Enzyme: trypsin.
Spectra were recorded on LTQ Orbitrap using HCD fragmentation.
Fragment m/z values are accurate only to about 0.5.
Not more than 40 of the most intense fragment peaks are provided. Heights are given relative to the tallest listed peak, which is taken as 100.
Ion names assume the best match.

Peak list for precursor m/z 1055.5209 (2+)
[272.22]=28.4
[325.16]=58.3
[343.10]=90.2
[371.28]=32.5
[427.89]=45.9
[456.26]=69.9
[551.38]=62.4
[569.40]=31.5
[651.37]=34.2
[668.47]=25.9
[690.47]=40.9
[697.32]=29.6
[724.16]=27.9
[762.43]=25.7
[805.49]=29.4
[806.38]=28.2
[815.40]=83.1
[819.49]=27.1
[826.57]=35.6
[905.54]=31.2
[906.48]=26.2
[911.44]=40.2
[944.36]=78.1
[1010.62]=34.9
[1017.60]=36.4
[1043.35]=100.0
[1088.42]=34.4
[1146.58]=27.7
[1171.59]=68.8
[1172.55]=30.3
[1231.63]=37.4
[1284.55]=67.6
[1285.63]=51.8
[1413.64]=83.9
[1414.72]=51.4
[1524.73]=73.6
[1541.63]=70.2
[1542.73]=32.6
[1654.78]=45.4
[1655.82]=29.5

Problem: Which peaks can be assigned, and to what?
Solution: 551.38 (y5+); 815.40 (y7+); 944.36 (y8+); 1043.35 (y9+); 1171.59 (y10+); 1284.55 (y11+); 1413.64 (y12+); 1541.63 (y13+); 1654.78 (y14+); 272.22 (b3+); 343.10 (b4+); 456.26 (b5+); 569.40 (b6+); 697.32 (b7+); 826.57 (b8+); 762.43 (y13-H2O++); 325.16 (b4-H2O+); 1172.55 (y10+ 13C); 1285.63 (y11+ 13C); 1414.72 (y12+ 13C); 1542.73 (y13+ 13C); 1655.82 (y14+ 13C)

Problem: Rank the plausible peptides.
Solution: EAAAILQELQVETYGSMEK
How sure: very strong
Lower-ranked matches: none in contention